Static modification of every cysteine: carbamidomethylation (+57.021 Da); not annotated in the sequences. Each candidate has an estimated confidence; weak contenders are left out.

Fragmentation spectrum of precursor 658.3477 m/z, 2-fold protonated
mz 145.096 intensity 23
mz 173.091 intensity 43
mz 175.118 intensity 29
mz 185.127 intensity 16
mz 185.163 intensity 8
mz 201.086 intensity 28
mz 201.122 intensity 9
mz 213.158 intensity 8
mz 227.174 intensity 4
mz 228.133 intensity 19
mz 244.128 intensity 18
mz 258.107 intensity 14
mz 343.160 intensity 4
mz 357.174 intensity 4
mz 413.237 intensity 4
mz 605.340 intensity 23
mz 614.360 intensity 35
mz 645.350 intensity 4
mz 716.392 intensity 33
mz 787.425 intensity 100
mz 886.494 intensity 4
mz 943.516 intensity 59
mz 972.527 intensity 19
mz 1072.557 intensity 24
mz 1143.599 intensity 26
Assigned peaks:
175.118,y1+
645.350,y5+
716.392,y6+
787.425,y7+
886.494,y8+
943.516,y9+
1072.557,y10+
1143.599,y11+
173.091,b2+
244.128,b3+
145.096,a2+
185.163,internal LV-CO
201.086,internal AE
213.158,internal LV
228.133,internal GVA
258.107,internal AEG
357.174,internal AEGV
Peptide candidates: {"TAAEGVAAEELVR": "almost certain"}
Modified residues: none; Elemental formula: C55H94N16O21; Calculated mass: 1314.6779 Da; Bond coverage: 8 of 12; Measured neutral mass: 1314.681 Da; Stretches of unproven order: T1-A2, E9-V12

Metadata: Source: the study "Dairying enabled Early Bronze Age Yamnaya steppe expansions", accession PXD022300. The sample: organism: Homo sapiens; material: dental calculus (ancient). The proteins had been digested by trypsin. For these measurements the instrument was Q Exactive HF.